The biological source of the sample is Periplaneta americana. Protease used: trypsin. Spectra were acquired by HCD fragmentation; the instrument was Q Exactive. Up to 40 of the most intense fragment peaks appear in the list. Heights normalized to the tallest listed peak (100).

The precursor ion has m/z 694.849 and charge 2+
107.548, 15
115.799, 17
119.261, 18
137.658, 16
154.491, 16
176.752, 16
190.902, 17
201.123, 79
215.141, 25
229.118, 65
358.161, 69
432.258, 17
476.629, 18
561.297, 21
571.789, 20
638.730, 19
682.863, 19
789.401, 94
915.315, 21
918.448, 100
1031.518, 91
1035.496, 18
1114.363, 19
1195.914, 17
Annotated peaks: [(432.258, "y3"), (561.297, "y4"), (789.401, "y6"), (918.448, "y7"), (1031.518, "y8"), (229.118, "b2"), (358.161, "b3"), (571.789, "y9-18^2"), (201.123, "a2")]
ID: DLELELDEEKR
Estimated probability: 99%
Runners-up: nothing close
Elemental formula: C58H97N15O24; Theoretical neutral mass: 1387.6831 Da; Matched intensity: 67%; Backbone bonds with an ion: 6 of 10; Measured neutral mass: 1387.683 Da; Order not fixed by the main ion series: D1-L2, L6-D7, E9-R11